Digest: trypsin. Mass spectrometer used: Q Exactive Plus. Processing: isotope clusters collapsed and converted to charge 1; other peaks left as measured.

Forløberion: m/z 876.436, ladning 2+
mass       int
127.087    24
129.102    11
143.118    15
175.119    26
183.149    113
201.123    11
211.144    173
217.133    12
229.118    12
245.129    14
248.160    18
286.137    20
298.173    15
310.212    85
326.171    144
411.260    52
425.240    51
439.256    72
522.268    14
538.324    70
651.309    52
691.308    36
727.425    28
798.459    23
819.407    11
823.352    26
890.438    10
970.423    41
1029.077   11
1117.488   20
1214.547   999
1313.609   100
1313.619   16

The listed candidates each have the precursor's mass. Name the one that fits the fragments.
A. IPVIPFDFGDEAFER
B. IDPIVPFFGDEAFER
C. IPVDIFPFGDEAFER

B, i.e. IDPIVPFFGDEAFER. Matches (b and y ions) = 7 for A, 12 for B and 10 for C.

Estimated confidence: near certain, 99%
Peak identities:
175.119 → y1
183.149 → internal-PI-CO
201.123 → a2
211.144 → internal-PI
217.133 → internal-PF-CO
229.118 → b2
245.129 → internal-PF
298.173 → a3
310.212 → internal-PIV
326.171 → b3
411.260 → a4
425.240 → internal-DPIV
439.256 → b4
522.268 → y4
538.324 → b5
651.309 → y5
823.352 → y7
970.423 → y8
1117.488 → y9
1214.547 → y10
1313.619 → y11